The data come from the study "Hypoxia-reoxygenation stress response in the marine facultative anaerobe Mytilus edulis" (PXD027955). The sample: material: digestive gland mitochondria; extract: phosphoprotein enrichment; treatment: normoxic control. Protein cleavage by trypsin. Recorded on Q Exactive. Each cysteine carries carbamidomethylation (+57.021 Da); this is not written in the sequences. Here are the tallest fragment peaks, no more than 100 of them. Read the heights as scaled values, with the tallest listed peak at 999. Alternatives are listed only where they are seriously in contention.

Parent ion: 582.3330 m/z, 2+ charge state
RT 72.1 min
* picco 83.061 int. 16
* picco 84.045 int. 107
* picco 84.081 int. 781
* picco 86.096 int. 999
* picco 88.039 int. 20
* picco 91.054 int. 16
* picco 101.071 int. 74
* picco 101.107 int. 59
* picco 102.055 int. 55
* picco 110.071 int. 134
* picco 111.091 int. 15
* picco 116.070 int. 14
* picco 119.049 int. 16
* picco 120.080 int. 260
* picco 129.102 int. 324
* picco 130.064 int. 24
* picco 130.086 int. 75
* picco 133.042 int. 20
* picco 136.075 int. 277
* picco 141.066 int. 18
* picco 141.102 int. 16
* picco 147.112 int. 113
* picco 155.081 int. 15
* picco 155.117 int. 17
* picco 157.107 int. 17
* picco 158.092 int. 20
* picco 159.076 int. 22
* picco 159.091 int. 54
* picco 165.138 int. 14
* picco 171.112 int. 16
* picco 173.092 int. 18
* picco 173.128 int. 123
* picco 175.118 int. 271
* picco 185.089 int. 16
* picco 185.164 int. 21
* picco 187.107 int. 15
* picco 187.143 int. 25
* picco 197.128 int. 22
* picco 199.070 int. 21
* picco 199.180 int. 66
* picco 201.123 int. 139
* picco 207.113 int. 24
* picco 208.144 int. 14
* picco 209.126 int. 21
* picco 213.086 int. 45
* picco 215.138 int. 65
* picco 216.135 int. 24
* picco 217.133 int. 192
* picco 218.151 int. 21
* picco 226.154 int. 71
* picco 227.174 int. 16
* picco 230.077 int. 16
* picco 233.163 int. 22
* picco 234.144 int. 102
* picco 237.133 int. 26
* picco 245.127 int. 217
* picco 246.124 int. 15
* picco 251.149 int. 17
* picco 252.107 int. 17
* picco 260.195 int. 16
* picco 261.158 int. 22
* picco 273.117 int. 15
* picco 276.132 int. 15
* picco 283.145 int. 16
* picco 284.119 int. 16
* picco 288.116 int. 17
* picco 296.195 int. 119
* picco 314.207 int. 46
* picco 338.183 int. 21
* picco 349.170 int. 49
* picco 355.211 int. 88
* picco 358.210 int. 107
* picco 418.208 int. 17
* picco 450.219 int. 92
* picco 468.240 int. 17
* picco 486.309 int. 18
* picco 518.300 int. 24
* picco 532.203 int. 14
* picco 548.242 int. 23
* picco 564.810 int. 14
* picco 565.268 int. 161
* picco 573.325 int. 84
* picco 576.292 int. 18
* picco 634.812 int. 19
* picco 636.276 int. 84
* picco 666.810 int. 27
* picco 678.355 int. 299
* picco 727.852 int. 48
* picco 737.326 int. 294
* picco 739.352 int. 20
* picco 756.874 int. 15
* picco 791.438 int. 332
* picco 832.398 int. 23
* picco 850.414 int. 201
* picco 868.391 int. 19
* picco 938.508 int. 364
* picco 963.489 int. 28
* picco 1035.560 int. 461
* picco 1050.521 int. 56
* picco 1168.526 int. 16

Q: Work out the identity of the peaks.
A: 175.118 = y1, 418.208 = y3, 565.268 = y4, 678.355 = y5, 791.438 = y6, 938.508 = y7, 1035.560 = y8, 226.154 = b2, 486.309 = b4, 157.107 = y1-H2O, 158.092 = y1-NH3, 273.117 = y2-NH3, 548.242 = y4-NH3, 208.144 = b2-H2O, 209.126 = b2-NH3, 355.211 = b3-H2O, 101.107 = a1, 573.325 = precursor-H2O(2+), 199.180 = int. II-CO, 217.133 = int. PF-CO, 227.174 = int. II, 233.163 = int. FI-CO, 245.127 = int. PF, 261.158 = int. FI, 276.132 = int. FQ, 358.210 = int. PFI, 84.045 = Imm-Q-NH3, 84.081 = Imm-K-NH3, 86.096 = Imm-L/I, 88.039 = Imm-D, 101.071 = Imm-Q, 120.080 = Imm-F

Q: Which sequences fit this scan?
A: KPFIIFQDR [secure]
Probable second peptide in the scan: LSILTADTDSK (2+, m/z 582.31): 147.112 = y1, 201.123 = b2, 234.144 = y2, 314.207 = b3, 349.170 = y3, 450.219 = y4, 737.326 = y7, 850.414 = y8